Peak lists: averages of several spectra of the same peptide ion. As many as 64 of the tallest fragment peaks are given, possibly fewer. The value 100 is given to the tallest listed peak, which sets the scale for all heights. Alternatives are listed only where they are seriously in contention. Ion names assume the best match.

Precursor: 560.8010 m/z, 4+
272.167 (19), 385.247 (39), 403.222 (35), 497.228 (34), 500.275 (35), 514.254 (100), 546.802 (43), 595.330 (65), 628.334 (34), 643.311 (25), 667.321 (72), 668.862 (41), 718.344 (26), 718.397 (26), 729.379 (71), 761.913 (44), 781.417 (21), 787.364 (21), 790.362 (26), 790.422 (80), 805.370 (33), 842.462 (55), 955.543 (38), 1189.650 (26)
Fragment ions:
y2: 272.167
y3: 385.247
b5-NH3: 497.228
y4: 500.275
b5: 514.254
y9^2: 546.802
y10^2: 595.330
y5: 628.334
b12^2: 643.311
y11^2: 668.862
b7: 718.344
y12^2: 718.397
y6: 729.379
y13^2: 761.913
y14-H2O^2: 781.417
b8-H2O: 787.364
y14^2: 790.422
b8: 805.370
y7: 842.462
y8: 955.543
y10: 1189.650
Peptide matches:
  KAGEQFGSVFPHLITQDLPR (0.99)
PTMs: none
Chemical formula: C102H158N28O29
Calculated mass: 2239.1750 Da
Explained intensity: 87%
Residues the ladder does not order: K1-Q5, P19-R20

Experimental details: Derived from Zea mays. Spectra were acquired by CID fragmentation.